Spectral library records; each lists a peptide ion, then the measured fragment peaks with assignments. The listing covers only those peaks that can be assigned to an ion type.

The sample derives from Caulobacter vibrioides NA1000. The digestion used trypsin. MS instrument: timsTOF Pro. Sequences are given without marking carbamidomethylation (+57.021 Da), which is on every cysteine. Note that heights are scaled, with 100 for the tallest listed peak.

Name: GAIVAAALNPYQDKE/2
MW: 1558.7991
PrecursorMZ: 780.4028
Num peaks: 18
299.169 20 int ALN
313.187 41 int VAAA
370.205 49 int AALN
372.184 15 int QDK
373.165 19 y(3)-18
391.181 14 y(3)
412.254 85 b(5)
483.293 32 b(6)
519.241 19 y(4)
539.265 17 y(9)^2
554.328 50 b(7)
667.409 50 b(8)
771.404 12 parent-18^2
893.396 98 y(7)
1006.474 33 y(8)
1077.519 25 y(9)
1148.556 100 y(10)
1219.601 31 y(11)
Assignment confidence: 98%

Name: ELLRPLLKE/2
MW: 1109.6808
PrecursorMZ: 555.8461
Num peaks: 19
243.130 2 b(2)
276.156 4 y(2)
352.729 1 b(6)-18^2
378.236 2 y(6)^2
434.779 2 y(7)^2
491.323 6 y(8)^2
512.318 11 b(4)
599.372 4 y(5)
694.459 2 a(6)
704.445 2 b(6)-18
722.461 13 b(6)
755.468 5 y(6)
807.541 10 a(7)
817.522 9 b(7)-18
835.536 37 b(7)
868.562 7 y(7)
963.630 5 b(8)
981.640 5 y(8)
1110.685 100 parent
Assignment confidence: 99%